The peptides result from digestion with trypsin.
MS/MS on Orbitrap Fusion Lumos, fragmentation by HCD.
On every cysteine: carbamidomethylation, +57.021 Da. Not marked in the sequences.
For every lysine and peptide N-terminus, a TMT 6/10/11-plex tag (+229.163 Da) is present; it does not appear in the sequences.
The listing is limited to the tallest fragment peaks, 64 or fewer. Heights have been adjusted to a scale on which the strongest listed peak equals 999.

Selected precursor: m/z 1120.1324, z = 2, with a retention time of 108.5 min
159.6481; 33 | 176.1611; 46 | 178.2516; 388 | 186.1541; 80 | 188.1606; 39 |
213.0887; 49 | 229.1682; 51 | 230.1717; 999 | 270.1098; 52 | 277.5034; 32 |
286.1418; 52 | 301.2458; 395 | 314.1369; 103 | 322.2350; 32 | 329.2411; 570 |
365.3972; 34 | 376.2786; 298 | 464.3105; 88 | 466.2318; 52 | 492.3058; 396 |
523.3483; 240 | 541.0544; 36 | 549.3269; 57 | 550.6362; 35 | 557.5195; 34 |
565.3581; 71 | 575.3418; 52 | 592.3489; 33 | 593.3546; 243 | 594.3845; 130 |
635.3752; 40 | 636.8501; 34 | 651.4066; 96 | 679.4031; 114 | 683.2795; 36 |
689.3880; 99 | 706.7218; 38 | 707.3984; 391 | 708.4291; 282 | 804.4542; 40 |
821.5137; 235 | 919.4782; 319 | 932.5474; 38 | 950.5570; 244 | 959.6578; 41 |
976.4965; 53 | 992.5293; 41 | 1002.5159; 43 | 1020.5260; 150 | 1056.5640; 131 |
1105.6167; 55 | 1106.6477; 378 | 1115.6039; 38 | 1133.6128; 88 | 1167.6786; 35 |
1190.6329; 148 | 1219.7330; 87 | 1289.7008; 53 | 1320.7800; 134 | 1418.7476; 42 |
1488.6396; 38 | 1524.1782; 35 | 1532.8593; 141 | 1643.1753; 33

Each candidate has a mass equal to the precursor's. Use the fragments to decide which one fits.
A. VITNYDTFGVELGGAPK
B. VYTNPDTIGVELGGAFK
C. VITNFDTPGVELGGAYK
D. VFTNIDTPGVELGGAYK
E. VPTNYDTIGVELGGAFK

Candidate B. b and y ions matched in the spectrum: 2 for A, 22 for B, 2 for C, 2 for D and 18 for E.

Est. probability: 99%
Assigned peaks: y1 = 376.2786, y2 = 523.3483, y3 = 594.3845, y4 = 651.4066, y5 = 708.4291, y6 = 821.5137, y7 = 950.5570, y9 = 1106.6477, y10 = 1219.7330, y11 = 1320.7800, y13 = 1532.8593, b1 = 329.2411, b2 = 492.3058, b3 = 593.3546, b4 = 707.3984, b5 = 804.4542, b6 = 919.4782, b7 = 1020.5260, b8 = 1133.6128, b9 = 1190.6329, b10 = 1289.7008, b11 = 1418.7476, y7-H2O = 932.5474, b3-H2O = 575.3418, b4-H2O = 689.3880, b7-H2O = 1002.5159, b8-H2O = 1115.6039, a1 = 301.2458, a2 = 464.3105, a3 = 565.3581, a4 = 679.4031, a7 = 992.5293, a8 = 1105.6167, PD internal = 213.0887, GVE internal = 286.1418, PDT internal = 314.1369, tag ion = 230.1717